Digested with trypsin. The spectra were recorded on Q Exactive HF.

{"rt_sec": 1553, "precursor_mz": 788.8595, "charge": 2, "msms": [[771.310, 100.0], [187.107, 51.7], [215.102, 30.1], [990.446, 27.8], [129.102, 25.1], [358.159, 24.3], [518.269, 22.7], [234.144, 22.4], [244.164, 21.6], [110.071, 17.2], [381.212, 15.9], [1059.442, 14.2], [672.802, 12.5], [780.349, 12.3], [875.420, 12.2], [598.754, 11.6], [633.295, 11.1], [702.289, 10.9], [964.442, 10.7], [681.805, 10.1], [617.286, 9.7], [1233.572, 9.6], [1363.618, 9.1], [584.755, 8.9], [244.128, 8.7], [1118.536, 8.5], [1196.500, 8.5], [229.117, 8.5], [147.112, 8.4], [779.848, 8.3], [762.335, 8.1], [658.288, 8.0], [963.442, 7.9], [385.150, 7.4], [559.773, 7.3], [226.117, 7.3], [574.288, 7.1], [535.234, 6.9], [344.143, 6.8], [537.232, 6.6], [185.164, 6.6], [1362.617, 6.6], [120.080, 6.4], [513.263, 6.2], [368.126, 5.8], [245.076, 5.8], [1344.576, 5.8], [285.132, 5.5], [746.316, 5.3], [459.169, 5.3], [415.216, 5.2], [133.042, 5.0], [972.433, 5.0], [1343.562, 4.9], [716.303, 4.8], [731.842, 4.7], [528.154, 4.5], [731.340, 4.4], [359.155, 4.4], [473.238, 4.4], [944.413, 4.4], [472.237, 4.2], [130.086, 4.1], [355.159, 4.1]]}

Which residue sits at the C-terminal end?
K (lysine).

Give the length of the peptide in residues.
Residue count: 13.

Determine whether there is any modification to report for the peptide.
No modifications to list.

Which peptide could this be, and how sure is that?
DVEDKDLEDHFSK
Probability: 99%

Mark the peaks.
immonium H 110.071
immonium F 120.080
y1-H2O 129.102
y1-NH3 130.086
y1 147.112
a2 187.107
b2 215.102
internal VE 229.117
y2 234.144
internal DK 244.128
internal ED 245.076
internal HF 285.132
b3 344.143
internal DLE 358.159
internal DKD 359.155
y3 381.212
b4 459.169
internal VEDK 472.237
y4 518.269
y9 2+ 559.773
b10 2+ 598.754
y10 2+ 617.286
y5 633.295
y11-H2O 2+ 672.802
y11 2+ 681.805
b6 702.289
y12 2+ 731.340
y12 2+ isotope 731.842
y6 762.335
precursor-H2O 2+ 779.848
precursor-NH3 2+ 780.349
y7 875.420
b8 944.413
y8-H2O 972.433
y8 990.446
b9 1059.442
y9 1118.536
b10 1196.500
y10 1233.572
b11 1343.562
b11 isotope 1344.576
y11 1362.617
y11 isotope 1363.618

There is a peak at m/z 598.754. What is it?
The peak at m/z 598.754 comes from b10 2+, that is, the first 10 residues (DVEDKDLEDH), charge 2+.

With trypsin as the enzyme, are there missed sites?
After K5; 1 in total.

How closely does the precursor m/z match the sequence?
The expected m/z is 788.8599, making the error -0.5 ppm.

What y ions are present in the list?
y1, y2, y3, y4, y5, y6, y7, y8, y9, y10, y11 and y12.